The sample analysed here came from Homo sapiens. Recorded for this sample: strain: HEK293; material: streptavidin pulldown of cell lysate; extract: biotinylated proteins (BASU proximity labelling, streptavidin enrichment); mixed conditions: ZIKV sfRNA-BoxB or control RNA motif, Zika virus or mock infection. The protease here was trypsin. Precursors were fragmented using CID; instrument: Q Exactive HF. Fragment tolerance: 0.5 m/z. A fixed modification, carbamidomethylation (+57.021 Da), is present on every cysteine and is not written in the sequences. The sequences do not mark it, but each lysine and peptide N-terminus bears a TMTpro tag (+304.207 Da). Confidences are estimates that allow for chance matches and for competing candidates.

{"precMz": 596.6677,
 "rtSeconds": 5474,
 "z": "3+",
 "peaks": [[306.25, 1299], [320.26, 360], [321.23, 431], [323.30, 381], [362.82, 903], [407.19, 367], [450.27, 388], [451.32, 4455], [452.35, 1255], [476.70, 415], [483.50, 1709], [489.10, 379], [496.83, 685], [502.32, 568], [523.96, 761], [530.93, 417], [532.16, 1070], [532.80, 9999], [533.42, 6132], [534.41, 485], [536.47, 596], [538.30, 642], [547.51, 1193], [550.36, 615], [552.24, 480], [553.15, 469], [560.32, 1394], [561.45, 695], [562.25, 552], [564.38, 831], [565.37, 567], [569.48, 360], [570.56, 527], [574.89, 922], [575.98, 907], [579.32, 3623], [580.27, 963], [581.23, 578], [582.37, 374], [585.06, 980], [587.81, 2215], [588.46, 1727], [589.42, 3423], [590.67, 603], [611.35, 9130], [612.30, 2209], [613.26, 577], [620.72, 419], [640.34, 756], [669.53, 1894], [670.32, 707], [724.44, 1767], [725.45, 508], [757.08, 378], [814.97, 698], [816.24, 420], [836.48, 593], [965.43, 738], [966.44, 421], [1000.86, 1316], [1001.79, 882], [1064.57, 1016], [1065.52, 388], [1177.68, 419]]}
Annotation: b7^2 532.80; y2 611.35; y1 451.32; b8^2 589.42; b9^2 669.53; y3 724.44; b6^2 483.50; y2^2 306.25; b7 1064.57; y7^2 574.89; y3^2 362.82; b3 640.34; b6 965.43; b5 836.48; y3 isotope 725.45; b6 isotope 966.44; b8 1177.68; y5^2 476.70; b7 isotope 1065.52
Assignment: M(+15.99)STPVEVLCK
Confidence in the match: 99%
Calculated monoisotopic mass: 1786.9818 Da
Intensity explained: 49%
Cleavages seen: 6 of 9
Observed mass: 1786.981 Da